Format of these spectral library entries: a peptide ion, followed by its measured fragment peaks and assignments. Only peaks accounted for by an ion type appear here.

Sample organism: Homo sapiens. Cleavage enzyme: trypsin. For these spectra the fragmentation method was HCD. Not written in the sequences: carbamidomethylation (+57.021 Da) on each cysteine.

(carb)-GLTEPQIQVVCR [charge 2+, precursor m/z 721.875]
175.119 / 547 = y1
186.123 / 300 = a2
213.087 / 528 = int. TE-H2O
214.118 / 1189 = b2
226.118 / 1343 = int. PQ
231.097 / 260 = int. TE
297.155 / 3196 = b3-H2O
315.166 / 496 = b3
335.149 / 505 = y2
339.202 / 667 = int. PQI
426.197 / 561 = b4-H2O
434.217 / 708 = y3
467.260 / 613 = int. PQIQ
491.761 / 388 = y8-NH3++
500.273 / 1186 = y8++
533.285 / 820 = y4
566.331 / 257 = int. PQIQV
661.344 / 1488 = y5
774.430 / 1628 = y6
885.460 / 193 = y7-NH3
902.486 / 593 = y7
982.514 / 313 = y8-NH3
999.539 / 10000 = y8
1128.582 / 859 = y9
1229.628 / 558 = y10
Confidence in the match: near certain, 99%

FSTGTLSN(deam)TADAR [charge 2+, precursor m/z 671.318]
120.081 / 2125 = Imm-F
207.112 / 1636 = a2
217.097 / 751 = b2-H2O
235.107 / 1782 = b2
242.113 / 443 = int. TGT-H2O
246.156 / 4246 = y2
260.123 / 627 = int. TGT
318.144 / 2297 = b3-H2O
361.182 / 584 = y3
375.166 / 655 = b4-H2O
432.221 / 582 = y4
466.227 / 740 = y9-H2O++
476.213 / 1183 = b5-H2O
494.225 / 688 = b5
533.267 / 1692 = y5
545.261 / 6938 = y11-H2O++
554.266 / 3254 = y11++
579.313 / 435 = a6
588.778 / 698 = y12-H2O++
589.295 / 1741 = b6-H2O
597.783 / 659 = y12++
607.307 / 796 = b6
648.293 / 2744 = y6
662.311 / 5073 = precursor-H2O++
735.325 / 10000 = y7
848.409 / 5356 = y8
949.457 / 2291 = y9
1006.478 / 3813 = y10
1096.474 / 539 = b11
1107.526 / 2502 = y11
1194.556 / 545 = y12
Confidence in the match: near certain, 99%

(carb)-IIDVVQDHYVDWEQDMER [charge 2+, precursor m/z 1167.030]
129.102 / 3464 = a1
157.097 / 4241 = b1
175.119 / 2605 = y1
229.118 / 790 = int. ID
270.182 / 2354 = b2
301.130 / 1119 = int. HY
314.172 / 692 = int. DVV
328.187 / 1261 = int. IDV
343.161 / 851 = int. VQD
385.208 / 10000 = b3
435.202 / 4907 = y3
456.283 / 994 = a4
484.277 / 3882 = b4
550.227 / 1109 = y4
583.344 / 916 = b5
678.287 / 2683 = y5
754.317 / 1105 = y11++
807.332 / 1743 = y6
866.860 / 675 = y13-H2O++
867.352 / 884 = y13-NH3++
925.394 / 1005 = y14++
963.494 / 823 = b8
974.927 / 900 = y15++
993.409 / 9121 = y7
1108.435 / 4438 = y8
1158.514 / 831 = precursor-NH3++
1207.505 / 4919 = y9
1340.654 / 675 = b11
1370.566 / 5806 = y10
1507.627 / 4756 = y11
1622.652 / 3035 = y12
1733.691 / 1802 = y13-NH3
1750.711 / 2291 = y13
1849.780 / 2214 = y14
Confidence in the match: near certain, 99%

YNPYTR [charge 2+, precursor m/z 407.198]
136.076 / 5801 = Imm-Y
175.119 / 666 = y1
233.130 / 276 = int. PY-CO
250.120 / 430 = a2
259.141 / 104 = y2-NH3
261.088 / 1879 = b2-NH3
261.125 / 104 = int. PY
276.169 / 506 = y2
278.114 / 2218 = b2
439.232 / 879 = y3
518.271 / 124 = y4-H2O
519.260 / 139 = y4-NH3
536.284 / 10000 = y4
650.324 / 322 = y5
Confidence in the match: near certain, 99%

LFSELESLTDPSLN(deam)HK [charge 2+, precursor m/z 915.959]
110.072 / 558 = Imm-H
120.081 / 1652 = Imm-F
147.113 / 622 = y1
217.083 / 514 = int. SE
233.165 / 808 = a2
261.161 / 898 = b2
266.162 / 1835 = y2-H2O
284.172 / 5527 = y2
312.156 / 1416 = int. SEL-H2O
330.168 / 734 = int. SEL
399.200 / 1897 = y3
443.252 / 562 = int. LESL
477.237 / 1442 = b4
572.312 / 625 = b5-H2O
678.361 / 2927 = y6-H2O
696.371 / 10000 = y6
788.384 / 576 = b7-H2O
793.386 / 648 = y7-H2O
811.401 / 1743 = y7
894.440 / 683 = y8-H2O
907.458 / 1611 = precursor-NH3++
912.444 / 3511 = y8
1025.523 / 1479 = y9
1095.550 / 619 = y10-NH3
1112.563 / 2434 = y10
1135.551 / 2097 = b10
1223.597 / 528 = y11-H2O
1241.611 / 1813 = y11
Confidence in the match: near certain, 99%